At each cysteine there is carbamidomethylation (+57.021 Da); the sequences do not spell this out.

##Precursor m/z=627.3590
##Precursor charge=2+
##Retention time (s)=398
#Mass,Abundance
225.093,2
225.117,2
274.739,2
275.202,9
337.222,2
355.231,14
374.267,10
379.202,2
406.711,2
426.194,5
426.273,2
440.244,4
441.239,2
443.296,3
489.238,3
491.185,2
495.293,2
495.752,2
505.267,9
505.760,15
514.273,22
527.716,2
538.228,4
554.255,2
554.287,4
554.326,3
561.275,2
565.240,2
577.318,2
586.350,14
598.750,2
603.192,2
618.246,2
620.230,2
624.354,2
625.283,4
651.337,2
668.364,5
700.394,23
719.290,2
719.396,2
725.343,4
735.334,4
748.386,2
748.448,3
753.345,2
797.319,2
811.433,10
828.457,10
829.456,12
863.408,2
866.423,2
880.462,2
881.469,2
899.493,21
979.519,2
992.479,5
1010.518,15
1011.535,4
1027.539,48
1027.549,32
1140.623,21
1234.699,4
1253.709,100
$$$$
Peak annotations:
275.202,y2
337.222,b3-H2O
355.231,b3
374.267,y3
426.194,internal NPDV
426.273,b4
440.244,internal PDVK
441.239,y8-H2O 2+
505.267,y9-H2O 2+
505.760,y9-NH3 2+
514.273,y9 2+
554.326,b5
586.350,y5
651.337,b6-NH3
668.364,b6
700.394,y6
748.386,b7-NH3
811.433,y7-NH3
828.457,y7
863.408,b8-NH3
880.462,b8
881.469,y8-H2O
899.493,y8
979.519,b9
1010.518,y9-NH3
1027.549,y9
1140.623,y10
1253.709,prec
Peptide call: LIQAQNPDVKK
Probability correct: 99%
Close rivals: none close
Calculated mass: 1252.7139 Da | Error: -8.4 ppm | Bond coverage: 8 of 10

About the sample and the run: The digesting enzyme was trypsin.